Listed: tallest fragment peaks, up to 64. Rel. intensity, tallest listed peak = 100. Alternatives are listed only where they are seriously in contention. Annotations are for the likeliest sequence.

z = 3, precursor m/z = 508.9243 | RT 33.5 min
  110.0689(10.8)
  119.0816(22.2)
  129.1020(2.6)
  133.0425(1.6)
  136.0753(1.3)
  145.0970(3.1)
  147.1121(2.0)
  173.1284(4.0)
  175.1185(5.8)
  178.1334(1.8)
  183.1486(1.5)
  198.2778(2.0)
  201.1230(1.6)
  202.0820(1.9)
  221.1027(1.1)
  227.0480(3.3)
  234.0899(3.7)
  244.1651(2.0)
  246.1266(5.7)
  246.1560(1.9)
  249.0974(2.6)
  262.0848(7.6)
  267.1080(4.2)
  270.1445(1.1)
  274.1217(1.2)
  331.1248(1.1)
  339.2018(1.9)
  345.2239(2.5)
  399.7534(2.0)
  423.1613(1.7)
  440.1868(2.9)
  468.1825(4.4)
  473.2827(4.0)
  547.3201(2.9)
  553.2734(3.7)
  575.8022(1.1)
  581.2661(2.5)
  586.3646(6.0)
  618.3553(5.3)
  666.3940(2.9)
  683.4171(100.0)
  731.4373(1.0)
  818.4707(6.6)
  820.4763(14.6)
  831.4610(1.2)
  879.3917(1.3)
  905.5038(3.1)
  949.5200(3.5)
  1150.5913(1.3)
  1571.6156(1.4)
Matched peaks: 110.0689 (imm. H) | 133.0425 (imm. C(cam)) | 173.1284 (int. LS-CO) | 175.1185 (y1) | 201.1230 (int. LS) | 202.0820 (int. SN) | 234.0899 (a2) | 246.1266 (int. C[Carbamidomethyl]L-CO) | 246.1560 (y2) | 249.0974 (int. EH-H2O) | 262.0848 (b2) | 267.1080 (int. EH) | 274.1217 (int. C[Carbamidomethyl]L) | 331.1248 (int. SNE) | 339.2018 (int. PLQ) | 345.2239 (y3) | 468.1825 (int. SNEH) | 473.2827 (y4) | 575.8022 (y10 2+) | 586.3646 (y5) | 666.3940 (y6-NH3) | 683.4171 (y6) | 820.4763 (y7) | 949.5200 (y8) | 1150.5913 (y10)
Suggested sequence: TC[Carbamidomethyl]LSNEHPLQVAR, probability 99%
Modified residues: carbamidomethylation on C2; Formula: C63H105N21O21S; Calculated mass: 1523.7515 Da; Intensity explained: 71%; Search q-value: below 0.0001; Source protein: 26S proteasome regulatory subunit 7 (G4V969); Position in protein: 85-97; Organism: Schistosoma mansoni

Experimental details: Sample origin: Schistosoma mansoni. Sample conditions: material: esophageal fragment of adult worm; time: adult, 45 days after mouse infection. Digest: trypsin. The data come from Q Exactive HF.